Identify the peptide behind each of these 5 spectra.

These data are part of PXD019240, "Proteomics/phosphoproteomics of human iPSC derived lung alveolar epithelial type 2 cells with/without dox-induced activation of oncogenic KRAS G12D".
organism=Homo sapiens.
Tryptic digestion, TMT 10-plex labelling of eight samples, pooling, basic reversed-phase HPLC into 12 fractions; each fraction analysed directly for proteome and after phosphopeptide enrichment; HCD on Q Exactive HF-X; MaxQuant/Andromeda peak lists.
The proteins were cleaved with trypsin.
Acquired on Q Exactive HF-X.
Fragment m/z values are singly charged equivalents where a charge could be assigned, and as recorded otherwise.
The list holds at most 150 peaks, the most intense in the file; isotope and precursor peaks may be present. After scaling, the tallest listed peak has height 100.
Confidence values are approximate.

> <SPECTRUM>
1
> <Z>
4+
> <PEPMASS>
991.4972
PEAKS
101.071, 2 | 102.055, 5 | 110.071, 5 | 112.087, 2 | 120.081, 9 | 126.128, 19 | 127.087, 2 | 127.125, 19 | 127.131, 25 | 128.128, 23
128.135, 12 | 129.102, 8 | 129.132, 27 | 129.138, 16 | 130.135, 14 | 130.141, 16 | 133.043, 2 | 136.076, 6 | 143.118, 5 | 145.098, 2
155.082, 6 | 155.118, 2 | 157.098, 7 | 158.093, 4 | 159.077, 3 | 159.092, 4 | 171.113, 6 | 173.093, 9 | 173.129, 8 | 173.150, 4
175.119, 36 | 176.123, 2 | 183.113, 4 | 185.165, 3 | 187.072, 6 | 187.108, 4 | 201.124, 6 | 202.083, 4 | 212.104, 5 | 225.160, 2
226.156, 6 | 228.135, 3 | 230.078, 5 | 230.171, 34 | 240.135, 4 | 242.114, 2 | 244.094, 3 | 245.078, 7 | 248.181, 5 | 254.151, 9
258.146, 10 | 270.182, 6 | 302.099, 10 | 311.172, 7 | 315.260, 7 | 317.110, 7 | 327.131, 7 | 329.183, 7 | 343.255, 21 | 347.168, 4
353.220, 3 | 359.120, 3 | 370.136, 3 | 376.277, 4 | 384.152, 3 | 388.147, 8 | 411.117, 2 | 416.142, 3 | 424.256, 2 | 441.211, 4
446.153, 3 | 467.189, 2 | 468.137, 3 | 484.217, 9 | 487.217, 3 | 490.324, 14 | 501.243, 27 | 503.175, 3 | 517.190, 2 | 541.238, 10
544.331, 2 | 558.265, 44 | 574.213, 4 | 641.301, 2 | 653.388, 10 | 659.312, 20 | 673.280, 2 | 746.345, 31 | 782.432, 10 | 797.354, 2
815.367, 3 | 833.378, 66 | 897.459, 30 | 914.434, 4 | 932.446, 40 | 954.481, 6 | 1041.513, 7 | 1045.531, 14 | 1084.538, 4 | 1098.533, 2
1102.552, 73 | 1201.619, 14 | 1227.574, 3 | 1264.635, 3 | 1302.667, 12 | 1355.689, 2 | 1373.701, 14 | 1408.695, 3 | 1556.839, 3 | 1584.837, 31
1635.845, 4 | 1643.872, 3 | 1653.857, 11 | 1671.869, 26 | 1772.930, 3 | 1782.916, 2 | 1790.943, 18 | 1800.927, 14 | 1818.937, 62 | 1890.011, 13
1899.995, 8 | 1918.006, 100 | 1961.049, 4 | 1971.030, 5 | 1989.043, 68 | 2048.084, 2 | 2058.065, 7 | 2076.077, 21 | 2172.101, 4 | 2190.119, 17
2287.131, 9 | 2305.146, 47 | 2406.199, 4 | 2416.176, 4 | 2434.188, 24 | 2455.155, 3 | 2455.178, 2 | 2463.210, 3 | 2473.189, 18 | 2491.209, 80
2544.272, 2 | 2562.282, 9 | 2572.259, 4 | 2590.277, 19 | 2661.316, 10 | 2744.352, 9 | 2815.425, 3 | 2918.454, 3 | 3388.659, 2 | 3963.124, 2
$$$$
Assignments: b13 at 1918.006, b19 at 2491.209, y12 at 1102.552, b14 at 1989.043, y9 at 833.378, b12 at 1818.937, b17 at 2305.146, y6 at 558.265, y10 at 932.446, y1 at 175.119, tag ion at 230.171, y8 at 746.345, b10 at 1584.837, b5 at 897.459, reporter ion at 129.132, y5 at 501.243, b11 at 1671.869, reporter ion at 127.131, b18 at 2434.188, reporter ion at 128.128, b15 at 2076.077, b1 at 343.255, y7 at 659.312, reporter ion at 127.125, b20 at 2590.277, reporter ion at 126.128, b19-H2O at 2473.189, a12 at 1790.943, b16 at 2190.119, reporter ion at 130.141, reporter ion at 129.138, y11 at 1045.531, b2 at 490.324, reporter ion at 130.135, y15 at 1373.701, b12-H2O at 1800.927, y13 at 1201.619, a13 at 1890.011, reporter ion at 128.135, y14 at 1302.667, b11-H2O at 1653.857, y6-NH3 at 541.238, int EDG at 302.099, int VAS at 258.146, b3 at 653.388, b4 at 782.432, b21 at 2661.316, a20 at 2562.282, y5-NH3 at 484.217, imm. F at 120.081, b22-H2O at 2744.352, b17-H2O at 2287.131, int AT at 173.093, int TV-CO at 173.129, int ASND at 388.147, b13-H2O at 1899.995, int GV-CO at 129.102, int GV at 157.098, int GVAT at 329.183, int ED at 245.078, a1 at 315.260, int SND at 317.110, b7 at 1041.513, b15-H2O at 2058.065, int PGGD at 327.131, int TV at 201.124, int VA at 171.113, int GP at 155.082, b6 at 954.481, int VGL at 270.182, int GE at 187.072, imm. Y at 136.076, int ND at 230.078, int GPG at 212.104, imm. E at 102.055, b14-H2O at 1971.030, int VA-CO at 143.118, int VAS-H2O at 240.135, b16-H2O at 2172.101, int SN at 202.083, b18-H2O at 2416.176, int TV-H2O at 183.113, y12-H2O at 1084.538, a14 at 1961.049, int VS at 187.108, y3 at 347.168, a18 at 2406.199, y10-H2O at 914.434, b20-H2O at 2572.259, y1-NH3 at 158.093, int GVA at 228.135, int NDEG at 416.142, a11 at 1643.872, int NDE at 359.120, b24 at 2918.454, a10 at 1556.839, int SNDE at 446.153, int AS at 159.077, y9-H2O at 815.367, a19 at 2463.210, b9 at 1227.574, a15 at 2048.084, int GP-CO at 127.087, int GEK[TMT6plex] at 544.331, imm. R-NH3 at 112.087, y15-H2O at 1355.689, b8 at 1098.533, int AT-CO at 145.098, y1 isotope at 176.123, y7-H2O at 641.301
Best hit: [TMT6plex]-LFYEDGSGEK[TMT6plex]SFVASNDEGVATVGLVSSTGPGGDR
Assignment confidence: 99%

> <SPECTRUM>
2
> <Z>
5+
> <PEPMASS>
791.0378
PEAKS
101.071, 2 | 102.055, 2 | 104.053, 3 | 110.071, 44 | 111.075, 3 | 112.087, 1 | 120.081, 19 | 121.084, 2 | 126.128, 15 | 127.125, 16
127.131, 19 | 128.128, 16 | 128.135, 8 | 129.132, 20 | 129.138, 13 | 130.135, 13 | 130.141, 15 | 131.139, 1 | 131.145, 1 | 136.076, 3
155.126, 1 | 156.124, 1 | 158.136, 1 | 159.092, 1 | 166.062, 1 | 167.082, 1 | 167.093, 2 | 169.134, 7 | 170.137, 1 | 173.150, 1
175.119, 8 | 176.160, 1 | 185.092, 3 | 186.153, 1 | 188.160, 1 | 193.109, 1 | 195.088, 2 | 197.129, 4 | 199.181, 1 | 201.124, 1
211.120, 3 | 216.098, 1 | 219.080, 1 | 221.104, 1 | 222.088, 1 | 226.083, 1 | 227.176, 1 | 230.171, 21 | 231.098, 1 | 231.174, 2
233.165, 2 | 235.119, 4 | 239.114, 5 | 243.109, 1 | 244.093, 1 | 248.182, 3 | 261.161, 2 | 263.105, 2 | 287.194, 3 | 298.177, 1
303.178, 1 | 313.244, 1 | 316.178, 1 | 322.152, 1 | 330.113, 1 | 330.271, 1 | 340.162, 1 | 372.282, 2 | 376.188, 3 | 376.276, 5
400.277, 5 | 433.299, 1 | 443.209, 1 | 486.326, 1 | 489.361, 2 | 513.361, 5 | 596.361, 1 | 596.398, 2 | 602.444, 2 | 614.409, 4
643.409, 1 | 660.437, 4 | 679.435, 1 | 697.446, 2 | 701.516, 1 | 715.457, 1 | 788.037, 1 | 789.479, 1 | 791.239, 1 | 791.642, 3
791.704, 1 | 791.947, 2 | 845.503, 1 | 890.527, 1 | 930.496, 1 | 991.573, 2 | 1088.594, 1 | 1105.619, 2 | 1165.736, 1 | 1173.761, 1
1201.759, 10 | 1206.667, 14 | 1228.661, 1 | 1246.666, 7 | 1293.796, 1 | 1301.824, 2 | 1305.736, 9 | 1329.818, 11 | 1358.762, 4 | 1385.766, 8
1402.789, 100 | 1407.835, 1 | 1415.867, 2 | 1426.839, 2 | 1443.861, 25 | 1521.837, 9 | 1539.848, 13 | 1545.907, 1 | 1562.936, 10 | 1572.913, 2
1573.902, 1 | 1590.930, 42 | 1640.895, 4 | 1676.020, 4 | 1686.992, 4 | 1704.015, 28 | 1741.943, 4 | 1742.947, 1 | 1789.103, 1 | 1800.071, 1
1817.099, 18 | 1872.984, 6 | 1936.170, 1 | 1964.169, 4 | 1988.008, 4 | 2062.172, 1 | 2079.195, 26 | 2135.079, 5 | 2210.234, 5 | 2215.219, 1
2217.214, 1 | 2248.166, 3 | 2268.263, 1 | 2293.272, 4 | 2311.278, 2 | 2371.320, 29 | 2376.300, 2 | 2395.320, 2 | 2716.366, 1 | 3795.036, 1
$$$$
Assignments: y10 at 1402.789, imm. H at 110.071, b10 at 1590.930, b11 at 1704.015, b14 at 2079.195, b9 at 1443.861, tag ion at 230.171, reporter ion at 129.132, reporter ion at 127.131, imm. F at 120.081, b12 at 1817.099, reporter ion at 127.125, reporter ion at 128.128, reporter ion at 126.128, reporter ion at 130.141, y8 at 1206.667, reporter ion at 129.138, reporter ion at 130.135, y11 at 1539.848, b8 at 1329.818, b7 at 1201.759, a10 at 1562.936, y11-H2O at 1521.837, y9 at 1305.736, reporter ion at 128.135, y10-NH3 at 1385.766, y1 at 175.119, int PV-CO at 169.134, y14 at 1872.984, b2 at 400.277, y16 at 2135.079, b15 at 2210.234, b3 at 513.361, int TH at 239.114, a11 at 1676.020, y15 at 1988.008, y13 at 1741.943, y3 at 660.437, b13 at 1964.169, b4 at 614.409, y12 at 1640.895, b16-H2O at 2293.272, b11-NH3 at 1686.992, int PV at 197.129, int HP at 235.119, imm. M at 104.053, int TH-CO at 211.120, y17 at 2248.166, imm. H isotope at 111.075, b1 at 287.194, int LFD at 376.188, a2 at 372.282, int FD at 263.105, b5-H2O at 697.446, b16 at 2311.278, a9 at 1415.867, y6 at 991.573, int FL-CO at 233.165, b17-NH3 at 2395.320, imm. F isotope at 121.084, imm. Q at 101.071, b10-H2O at 1572.913, int FL at 261.161, a8 at 1301.824, tag ion isotope at 231.174, y7 at 1105.619, b4-H2O at 596.398, imm. E at 102.055, b9-NH3 at 1426.839, b14-NH3 at 2062.172, b5 at 715.457, int PVT at 298.177, y5 at 890.527, int TTH at 340.162, y7-NH3 at 1088.594, int TE at 231.098, a12 at 1789.103, a7 at 1173.761, int QN at 243.109, int IL at 227.176, a13 at 1936.170, reporter ion at 131.139, y2 at 303.178, int TTH-H2O at 322.152, int TN at 216.098, int TH-H2O at 221.104, reporter ion at 131.145, int IL-CO at 199.181, y3-NH3 at 643.409, imm. R-NH3 at 112.087, int K[TMT6plex]Q at 486.326, int PV-CO isotope at 170.137, y13 isotope at 1742.947, b12-NH3 at 1800.071, int VT at 201.124
Best hit: [TMT6plex]-GILTTEK[TMT6plex]QNFLLFDMTTHPVTNTTEK[TMT6plex]QR
Assignment confidence: 99%

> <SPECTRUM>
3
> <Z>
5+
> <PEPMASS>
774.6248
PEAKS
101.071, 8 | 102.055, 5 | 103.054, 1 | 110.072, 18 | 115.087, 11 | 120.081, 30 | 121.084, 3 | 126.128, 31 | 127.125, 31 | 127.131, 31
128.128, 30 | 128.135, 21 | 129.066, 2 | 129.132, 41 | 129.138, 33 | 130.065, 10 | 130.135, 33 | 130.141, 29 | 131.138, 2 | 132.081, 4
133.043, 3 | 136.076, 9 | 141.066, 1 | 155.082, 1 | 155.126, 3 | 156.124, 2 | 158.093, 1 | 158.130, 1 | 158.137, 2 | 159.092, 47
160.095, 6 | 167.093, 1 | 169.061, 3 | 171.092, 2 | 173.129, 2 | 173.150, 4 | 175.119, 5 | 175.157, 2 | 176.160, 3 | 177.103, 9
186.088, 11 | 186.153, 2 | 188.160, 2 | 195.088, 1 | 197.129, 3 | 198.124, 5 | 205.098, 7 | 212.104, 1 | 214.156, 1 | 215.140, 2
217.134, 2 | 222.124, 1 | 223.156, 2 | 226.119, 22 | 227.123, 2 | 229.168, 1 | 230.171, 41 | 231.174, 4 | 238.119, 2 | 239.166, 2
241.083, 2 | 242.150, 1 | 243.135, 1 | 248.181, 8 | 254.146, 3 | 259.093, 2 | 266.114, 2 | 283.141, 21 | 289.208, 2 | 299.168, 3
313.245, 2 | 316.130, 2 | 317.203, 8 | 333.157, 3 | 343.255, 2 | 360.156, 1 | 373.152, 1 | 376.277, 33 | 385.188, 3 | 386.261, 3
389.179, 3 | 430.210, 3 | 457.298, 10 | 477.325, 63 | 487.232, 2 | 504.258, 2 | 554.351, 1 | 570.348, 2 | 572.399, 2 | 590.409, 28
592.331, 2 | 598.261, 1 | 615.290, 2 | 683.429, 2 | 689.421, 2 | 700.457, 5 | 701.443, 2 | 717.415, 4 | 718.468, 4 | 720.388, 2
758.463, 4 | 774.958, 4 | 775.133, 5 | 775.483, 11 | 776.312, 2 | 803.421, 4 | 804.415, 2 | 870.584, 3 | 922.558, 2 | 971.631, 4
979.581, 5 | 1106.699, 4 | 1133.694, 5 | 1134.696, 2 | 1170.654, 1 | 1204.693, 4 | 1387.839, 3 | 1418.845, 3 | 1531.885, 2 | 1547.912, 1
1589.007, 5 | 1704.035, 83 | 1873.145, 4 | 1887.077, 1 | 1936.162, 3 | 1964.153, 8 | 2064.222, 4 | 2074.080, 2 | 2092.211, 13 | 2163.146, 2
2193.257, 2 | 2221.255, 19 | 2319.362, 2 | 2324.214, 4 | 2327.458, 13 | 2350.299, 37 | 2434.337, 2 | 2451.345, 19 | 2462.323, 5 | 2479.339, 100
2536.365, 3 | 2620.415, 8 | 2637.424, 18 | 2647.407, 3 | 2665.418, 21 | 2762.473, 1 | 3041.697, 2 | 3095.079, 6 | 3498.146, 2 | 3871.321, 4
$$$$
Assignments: b15 at 2479.339, b9 at 1704.035, y2 at 477.325, imm. W at 159.092, reporter ion at 129.132, tag ion at 230.171, b14 at 2350.299, reporter ion at 129.138, y1 at 376.277, reporter ion at 130.135, reporter ion at 127.131, reporter ion at 127.125, reporter ion at 126.128, imm. F at 120.081, reporter ion at 128.128, reporter ion at 130.141, y3 at 590.409, int PQ at 226.119, b16 at 2665.418, reporter ion at 128.135, int PQG at 283.141, a15 at 2451.345, b13 at 2221.255, a16 at 2637.424, b12 at 2092.211, int QG at 186.088, imm. Y at 136.076, int GF-CO at 177.103, b11 at 1964.153, imm. Q at 101.071, b1 at 317.203, int GF at 205.098, imm. W isotope at 160.095, int PQ-CO at 198.124, y7 at 979.581, y4-H2O at 700.457, b15-NH3 at 2462.323, b8 at 1589.007, imm. E at 102.055, y4 at 718.468, b5 at 971.631, y9 at 1204.693, y5-NH3 at 758.463, tag ion isotope at 231.174, a12 at 2064.222, int QGF at 333.157, a11 at 1936.162, imm. F isotope at 121.084, int PV at 197.129, b4 at 870.584, a2 at 386.261, int PQGF at 430.210, b16-H2O at 2647.407, int EE-H2O at 241.083, y3-H2O at 572.399, a13 at 2193.257, int PQ isotope at 227.123, int PQGFGQ at 615.290, int PYQEEE at 776.312, y4-NH3 at 701.443, reporter ion at 131.138, int EE at 259.093, int EW at 316.130, int LT at 215.140, a1 at 289.208, y6 at 922.558, int PK[TMT6plex]D at 570.348, y2++ at 239.166, int PQGFG at 487.232, b17 at 2762.473, int QL at 242.150, int QG-CO at 158.093, int QL-CO at 214.156
Best hit: [TMT6plex]-SPVK[TMT6plex]TYPK[TMT6plex]DPYQEEEWPQGFGQLTK[TMT6plex]
Assignment confidence: 99%

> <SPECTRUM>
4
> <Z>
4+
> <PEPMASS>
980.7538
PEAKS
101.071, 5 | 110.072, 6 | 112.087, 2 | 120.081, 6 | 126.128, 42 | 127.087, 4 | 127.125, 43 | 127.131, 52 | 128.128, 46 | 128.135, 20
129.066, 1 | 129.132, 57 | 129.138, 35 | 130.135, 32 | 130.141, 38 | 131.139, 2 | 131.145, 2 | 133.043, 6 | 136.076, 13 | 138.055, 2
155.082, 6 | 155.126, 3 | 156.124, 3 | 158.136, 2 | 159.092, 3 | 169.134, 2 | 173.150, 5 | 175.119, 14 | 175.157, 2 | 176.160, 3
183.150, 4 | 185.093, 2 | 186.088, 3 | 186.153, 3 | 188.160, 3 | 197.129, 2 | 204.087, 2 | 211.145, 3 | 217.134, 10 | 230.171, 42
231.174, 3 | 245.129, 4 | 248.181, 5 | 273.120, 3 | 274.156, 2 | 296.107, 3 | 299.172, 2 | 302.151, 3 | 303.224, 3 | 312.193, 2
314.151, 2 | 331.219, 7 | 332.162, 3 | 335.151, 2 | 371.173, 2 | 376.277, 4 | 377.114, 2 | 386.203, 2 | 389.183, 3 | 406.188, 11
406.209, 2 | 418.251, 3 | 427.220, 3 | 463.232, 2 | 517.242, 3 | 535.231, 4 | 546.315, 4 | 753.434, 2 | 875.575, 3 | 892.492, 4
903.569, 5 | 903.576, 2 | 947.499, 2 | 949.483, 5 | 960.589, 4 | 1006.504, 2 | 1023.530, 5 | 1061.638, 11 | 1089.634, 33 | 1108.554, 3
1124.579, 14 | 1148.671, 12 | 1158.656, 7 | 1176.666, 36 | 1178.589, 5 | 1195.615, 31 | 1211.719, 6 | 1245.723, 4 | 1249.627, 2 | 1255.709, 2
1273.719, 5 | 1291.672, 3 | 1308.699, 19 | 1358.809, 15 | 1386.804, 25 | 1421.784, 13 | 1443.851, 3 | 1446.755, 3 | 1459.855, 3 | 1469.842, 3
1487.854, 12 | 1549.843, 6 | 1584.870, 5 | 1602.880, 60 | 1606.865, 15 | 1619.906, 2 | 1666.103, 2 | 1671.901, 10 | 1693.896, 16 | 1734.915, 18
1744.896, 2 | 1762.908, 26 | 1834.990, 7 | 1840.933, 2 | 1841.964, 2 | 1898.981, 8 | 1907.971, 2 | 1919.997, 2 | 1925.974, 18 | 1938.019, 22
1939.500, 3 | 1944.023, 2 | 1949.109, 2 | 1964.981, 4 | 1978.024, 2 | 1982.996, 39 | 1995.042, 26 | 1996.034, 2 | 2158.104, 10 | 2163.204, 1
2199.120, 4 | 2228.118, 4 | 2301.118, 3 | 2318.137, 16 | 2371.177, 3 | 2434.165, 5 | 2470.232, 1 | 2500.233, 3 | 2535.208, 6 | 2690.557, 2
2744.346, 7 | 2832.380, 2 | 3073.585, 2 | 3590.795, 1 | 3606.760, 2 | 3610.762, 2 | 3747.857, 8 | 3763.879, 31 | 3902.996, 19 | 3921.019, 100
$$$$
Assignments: b11 at 1602.880, reporter ion at 129.132, reporter ion at 127.131, reporter ion at 128.128, reporter ion at 127.125, tag ion at 230.171, reporter ion at 126.128, b14 at 1982.996, reporter ion at 130.141, b7 at 1176.666, reporter ion at 129.138, b6 at 1089.634, reporter ion at 130.135, y8 at 1195.615, b12 at 1762.908, y16 at 1995.042, b9 at 1386.804, y15 at 1938.019, reporter ion at 128.135, y9 at 1308.699, a12 at 1734.915, b13 at 1925.974, y13 at 1693.896, y18 at 2318.137, a9 at 1358.809, y12 at 1606.865, y7 at 1124.579, y1 at 175.119, y10 at 1421.784, imm. Y at 136.076, a7 at 1148.671, b10 at 1487.854, y3 at 406.188, a6 at 1061.638, y17 at 2158.104, int PF-CO at 217.134, y22 at 2744.346, b1 at 331.219, b7-H2O at 1158.656, imm. F at 120.081, int GP at 155.082, imm. C(cam) at 133.043, y11 at 1549.843, b11-H2O at 1584.870, y8-NH3 at 1178.589, b4 at 903.569, y6 at 1023.530, imm. Q at 101.071, b8 at 1273.719, y4 at 535.231, int PL-CO at 183.150, y5 at 892.492, b5 at 960.589, int GP-CO at 127.087, b3 at 546.315, b14-H2O at 1964.981, int PF at 245.129, a8 at 1245.723, tag ion isotope at 231.174, y9-NH3 at 1291.672, int PFS at 332.162, a1 at 303.224, a10 at 1459.855, int PFSGQ at 517.242, int ESPL at 427.220, b18 at 2371.177, int GPFS at 389.183, int GQ at 186.088, b2 at 418.251, int PL at 211.145, int SGQ at 273.120, b10-H2O at 1469.842, int GPF at 302.151, a4 at 875.575, y18-NH3 at 2301.118, y16-NH3 at 1978.024, y2 at 335.151, imm. R-NH3 at 112.087, int PFS-H2O at 314.151, reporter ion at 131.139, y15-H2O at 1919.997, int SGQL at 386.203, reporter ion at 131.145, b13-H2O at 1907.971, int GQL at 299.172, int SP at 185.093, b12-H2O at 1744.896, b8-H2O at 1255.709, int TDC[Carbamidomethyl] at 377.114, int PLT at 312.193, y16 isotope at 1996.034
Best hit: [TMT6plex]-TSQK[TMT6plex]GESPLTDC[Carbamidomethyl]YGPFSGQLIATMK[TMT6plex]EAC[Carbamidomethyl]R
Assignment confidence: 99%

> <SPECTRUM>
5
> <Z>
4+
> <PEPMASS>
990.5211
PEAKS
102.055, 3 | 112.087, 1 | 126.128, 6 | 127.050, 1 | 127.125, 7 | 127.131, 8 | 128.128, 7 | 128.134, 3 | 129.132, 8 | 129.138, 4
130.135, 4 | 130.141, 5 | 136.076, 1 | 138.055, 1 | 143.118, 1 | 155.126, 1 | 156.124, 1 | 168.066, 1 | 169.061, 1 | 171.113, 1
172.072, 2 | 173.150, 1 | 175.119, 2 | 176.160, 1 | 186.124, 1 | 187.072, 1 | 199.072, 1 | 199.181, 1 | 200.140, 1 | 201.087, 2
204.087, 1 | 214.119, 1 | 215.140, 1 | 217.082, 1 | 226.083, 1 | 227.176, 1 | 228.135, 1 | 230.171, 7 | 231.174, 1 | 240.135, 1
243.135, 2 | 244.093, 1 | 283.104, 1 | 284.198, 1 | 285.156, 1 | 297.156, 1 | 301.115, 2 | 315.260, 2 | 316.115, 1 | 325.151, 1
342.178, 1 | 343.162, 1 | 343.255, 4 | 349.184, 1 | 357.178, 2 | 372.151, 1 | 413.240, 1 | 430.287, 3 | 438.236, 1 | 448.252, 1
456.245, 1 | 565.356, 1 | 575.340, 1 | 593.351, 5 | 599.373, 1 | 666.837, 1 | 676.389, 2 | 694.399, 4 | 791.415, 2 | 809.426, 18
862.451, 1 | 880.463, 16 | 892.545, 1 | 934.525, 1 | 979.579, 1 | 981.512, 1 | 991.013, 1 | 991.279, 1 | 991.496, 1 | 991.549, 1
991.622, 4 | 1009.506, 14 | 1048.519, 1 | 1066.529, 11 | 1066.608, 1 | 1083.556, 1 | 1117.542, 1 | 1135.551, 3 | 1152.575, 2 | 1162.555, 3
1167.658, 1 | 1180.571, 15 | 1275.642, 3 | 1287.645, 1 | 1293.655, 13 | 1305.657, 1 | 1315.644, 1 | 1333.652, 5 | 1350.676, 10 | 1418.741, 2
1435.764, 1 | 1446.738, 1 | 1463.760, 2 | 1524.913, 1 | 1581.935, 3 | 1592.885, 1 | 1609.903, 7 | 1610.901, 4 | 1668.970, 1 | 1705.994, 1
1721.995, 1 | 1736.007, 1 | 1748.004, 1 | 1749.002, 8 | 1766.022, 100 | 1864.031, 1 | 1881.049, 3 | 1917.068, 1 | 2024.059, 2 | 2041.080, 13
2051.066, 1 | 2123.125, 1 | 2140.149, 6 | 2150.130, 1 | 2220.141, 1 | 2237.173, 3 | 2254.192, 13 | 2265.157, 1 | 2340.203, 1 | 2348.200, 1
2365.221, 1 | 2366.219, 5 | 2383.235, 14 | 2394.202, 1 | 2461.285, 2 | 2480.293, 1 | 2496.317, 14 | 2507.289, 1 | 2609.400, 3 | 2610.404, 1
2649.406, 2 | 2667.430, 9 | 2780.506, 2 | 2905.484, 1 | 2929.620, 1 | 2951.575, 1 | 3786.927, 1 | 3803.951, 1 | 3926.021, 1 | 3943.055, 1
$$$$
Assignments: y13 at 1766.022, b5 at 809.426, b6 at 880.463, b9 at 1180.571, y19 at 2496.317, y18 at 2383.235, b7 at 1009.506, y17 at 2254.192, y15 at 2041.080, b10 at 1293.655, b8 at 1066.529, b11 at 1350.676, y13-NH3 at 1749.002, reporter ion at 127.131, reporter ion at 129.132, reporter ion at 127.125, tag ion at 230.171, reporter ion at 128.128, y16 at 2140.149, reporter ion at 126.128, reporter ion at 130.141, b11-NH3 at 1333.652, y18-NH3 at 2366.219, b3 at 593.351, b4 at 694.399, reporter ion at 129.138, b1 at 343.255, reporter ion at 130.135, y14 at 1881.049, b9-H2O at 1162.555, b10-H2O at 1275.642, reporter ion at 128.134, y11 at 1581.935, y17-NH3 at 2237.173, b2 at 430.287, imm. E at 102.055, y20 at 2609.400, y1 at 175.119, b12 at 1463.760, y15-NH3 at 2024.059, b5-H2O at 791.415, y21-NH3 at 2649.406, int AE at 201.087, a9 at 1152.575, b4-H2O at 676.389, int GN at 172.072, int LEN at 357.178, a1 at 315.260, int EGN at 301.115, int LE at 243.135, y3 at 349.184, int LGL at 284.198, int EGN-H2O at 283.104, y13-H2O at 1748.004, b12-NH3 at 1446.738, int ENV-H2O at 325.151, b8-H2O at 1048.519, y9 at 1167.658, int GNL at 285.156, int EN at 244.093, int NL at 228.135, y14-NH3 at 1864.031, int LG at 171.113, y12 at 1668.970, int NV-CO at 186.124, y20 isotope at 2610.404, imm. Y at 136.076, y16-NH3 at 2123.125, b6-H2O at 862.451, int DA at 187.072, int DAE at 316.115, y8 at 1066.608, int TD at 217.082, y7 at 979.579, int LL-CO at 199.181, y10 at 1524.913, int GNLG at 342.178, y18-H2O at 2365.221, y4 at 448.252, int NV at 214.119, int LG-CO at 143.118, int AEGN at 372.151, int LL at 227.176, a3 at 565.356, a12 at 1435.764, int NL-CO at 200.140, tag ion isotope at 231.174, int ENV at 343.162, int LE-CO at 215.140, int LENV at 456.245, b3-H2O at 575.340, int PSGK[TMT6plex] at 599.373, int EN-H2O at 226.083, y6 at 892.545, imm. R-NH3 at 112.087, int TD-H2O at 199.072, a7 at 981.512, int GLLE at 413.240
Best hit: [TMT6plex]-ISYTDAEGNLGLLENVC[Carbamidomethyl]DPSGK[TMT6plex]TSSSK[TMT6plex]VSSR
Assignment confidence: 99%